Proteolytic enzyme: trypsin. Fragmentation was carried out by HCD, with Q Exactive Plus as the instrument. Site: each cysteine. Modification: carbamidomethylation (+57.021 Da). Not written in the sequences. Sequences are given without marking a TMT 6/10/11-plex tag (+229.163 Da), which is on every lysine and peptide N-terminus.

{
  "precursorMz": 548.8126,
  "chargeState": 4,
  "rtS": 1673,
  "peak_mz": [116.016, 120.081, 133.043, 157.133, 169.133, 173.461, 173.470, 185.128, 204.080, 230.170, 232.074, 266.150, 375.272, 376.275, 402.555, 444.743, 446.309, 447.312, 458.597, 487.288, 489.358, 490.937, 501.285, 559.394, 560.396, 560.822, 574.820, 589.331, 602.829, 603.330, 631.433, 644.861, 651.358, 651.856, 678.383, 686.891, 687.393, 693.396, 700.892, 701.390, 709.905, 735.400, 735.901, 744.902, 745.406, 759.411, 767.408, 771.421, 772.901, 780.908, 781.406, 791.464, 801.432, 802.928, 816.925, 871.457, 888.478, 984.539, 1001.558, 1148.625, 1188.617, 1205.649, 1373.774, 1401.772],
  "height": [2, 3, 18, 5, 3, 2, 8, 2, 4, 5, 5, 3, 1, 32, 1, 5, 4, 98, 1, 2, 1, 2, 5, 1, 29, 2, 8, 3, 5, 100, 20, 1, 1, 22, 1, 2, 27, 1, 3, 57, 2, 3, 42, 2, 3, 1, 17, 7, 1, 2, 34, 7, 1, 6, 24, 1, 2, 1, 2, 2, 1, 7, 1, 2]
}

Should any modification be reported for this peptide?
No reportable modification.

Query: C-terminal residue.
Lysine (K)

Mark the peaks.
y1 +K = 376.28 | y2 +A = 447.31 | y3 +I = 560.40 | y4 +A = 631.43 | y5 +C = 791.46 | b5 = 888.48 | b5(2+) = 444.74 | b6 +I = 1001.56 | b6(2+) = 501.29 | b7 +F = 1148.63 | b7(2+) = 574.82 | b8 +G = 1205.65 | b8(2+) = 603.33 | b9(2+) +P = 651.86 | b10 +V = 1401.77 | b10(2+) = 701.39 | b11(2+) +C = 781.41 | b12(2+) +A = 816.93 | b5-17 = 871.46 | b6-17 = 984.54 | b8-17 = 1188.62 | a10 = 1373.77 | internal AI-28 = 157.13 | internal AI = 185.13 | internal CA-28 = 204.08 | internal CA = 232.07 | imm F = 120.08 | imm C(cam) = 133.04 | cleaved tag = 230.17

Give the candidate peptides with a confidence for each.
#1 IMREEIFGPVCAIAK	0.99

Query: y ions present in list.
y1, y2, y3, y4 and y5.

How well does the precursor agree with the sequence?
The error is -2.3 ppm relative to the theoretical m/z of 548.8139.

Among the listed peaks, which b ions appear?
b5, b6, b7, b8, b9, b10, b11 and b12.